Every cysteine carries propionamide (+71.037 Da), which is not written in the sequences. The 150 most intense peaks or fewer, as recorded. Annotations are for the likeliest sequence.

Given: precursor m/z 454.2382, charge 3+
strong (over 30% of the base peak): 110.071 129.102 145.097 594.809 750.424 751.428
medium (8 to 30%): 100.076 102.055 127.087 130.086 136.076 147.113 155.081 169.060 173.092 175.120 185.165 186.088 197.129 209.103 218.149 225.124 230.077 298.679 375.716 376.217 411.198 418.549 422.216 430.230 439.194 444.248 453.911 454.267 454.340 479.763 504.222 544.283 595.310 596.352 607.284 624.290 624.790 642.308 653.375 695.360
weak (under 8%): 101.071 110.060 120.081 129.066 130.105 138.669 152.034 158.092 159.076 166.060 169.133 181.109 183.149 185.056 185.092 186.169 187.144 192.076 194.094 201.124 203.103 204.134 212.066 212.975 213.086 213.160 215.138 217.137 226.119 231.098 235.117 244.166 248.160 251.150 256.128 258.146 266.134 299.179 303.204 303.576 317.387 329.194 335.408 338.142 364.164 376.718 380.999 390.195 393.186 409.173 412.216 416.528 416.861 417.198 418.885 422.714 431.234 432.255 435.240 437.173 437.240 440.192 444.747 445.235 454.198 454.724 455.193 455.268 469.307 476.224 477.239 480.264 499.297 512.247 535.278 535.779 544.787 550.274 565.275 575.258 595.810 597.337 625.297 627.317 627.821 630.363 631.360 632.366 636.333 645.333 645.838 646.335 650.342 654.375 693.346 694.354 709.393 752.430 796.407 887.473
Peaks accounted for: 102.055 [imm. E], 110.071 [imm. H], 145.097 [a2], 155.081 [b2-H2O], 158.092 [y1-NH3], 173.092 [b2], 175.120 [y1], 256.128 [b3-H2O], 298.679 [y6++], 299.179 [y6++ 13C], 329.194 [y3], 375.716 [y8++], 376.217 [y8++ 13C], 376.718 [y8++ 13C2], 439.194 [int. TEAH], 444.248 [y9++], 444.747 [y9++ 13C], 479.763 [y10++], 480.264 [y10++ 13C], 499.297 [y5], 535.278 [y11-H2O++], 535.779 [y11-H2O++ 13C], 544.283 [y11++], 544.787 [y11++ 13C], 594.809 [y12++], 595.310 [y12++ 13C], 595.810 [y12++ 13C2], 596.352 [y6], 636.333 [y13-H2O++], 645.333 [y13++], 645.838 [y13++ 13C], 646.335 [y13++ 13C2], 653.375 [y7], 654.375 [y7 13C], 750.424 [y8], 751.428 [y8 13C], 752.430 [y8 13C2], 887.473 [y9]
Match: ATTEAHPGPGIGPR, probability 99%
Mass error: +2.4 ppm | Intensity explained: 42% | Backbone bonds with an ion: 11 of 13 | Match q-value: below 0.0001 | Observed mass: 1359.693 Da

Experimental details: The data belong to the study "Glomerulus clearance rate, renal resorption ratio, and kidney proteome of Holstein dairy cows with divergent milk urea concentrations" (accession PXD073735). Sampled organism(s): Bos taurus. Sample details: strain: German Holstein; material: kidney cortex and medulla; medium: total mixed ration, 15% crude protein. Proteolytic enzyme: trypsin. Instrument for these spectra: Q Exactive HF.